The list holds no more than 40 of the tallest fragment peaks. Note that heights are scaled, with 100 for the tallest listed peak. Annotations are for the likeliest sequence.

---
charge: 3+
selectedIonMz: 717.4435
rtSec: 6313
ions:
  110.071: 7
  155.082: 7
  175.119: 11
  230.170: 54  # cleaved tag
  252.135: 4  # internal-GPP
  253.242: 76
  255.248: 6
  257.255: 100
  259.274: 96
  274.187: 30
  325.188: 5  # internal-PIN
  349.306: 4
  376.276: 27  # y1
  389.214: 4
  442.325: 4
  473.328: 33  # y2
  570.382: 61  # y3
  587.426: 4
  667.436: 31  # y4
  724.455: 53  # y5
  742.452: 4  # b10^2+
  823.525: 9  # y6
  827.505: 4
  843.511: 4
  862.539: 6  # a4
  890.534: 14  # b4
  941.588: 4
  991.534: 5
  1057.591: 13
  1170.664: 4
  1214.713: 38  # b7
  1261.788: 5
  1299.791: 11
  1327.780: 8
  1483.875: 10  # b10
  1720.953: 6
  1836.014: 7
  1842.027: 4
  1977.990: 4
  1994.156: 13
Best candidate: (tmt)-ESSK(tmt)PINIVGPPPK(tmt) (very high, 99%)
Mods: a TMT 6/10/11-plex tag on the N-terminus, a TMT 6/10/11-plex tag on K4 and a TMT 6/10/11-plex tag on K14
Formula: C90[13C]12H171N20[15N]3O26
Calculated monoisotopic mass: 2149.3079 Da
Mass error: +0.3 ppm
Cleavages seen: 8 of 13
Species: Mytilus galloprovincialis
Observed mass: 2149.309 Da

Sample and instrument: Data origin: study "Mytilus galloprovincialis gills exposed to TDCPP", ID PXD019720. Species of origin: Mytilus galloprovincialis. Proteolysis was carried out with trypsin. Acquisition was done on LTQ Orbitrap Elite.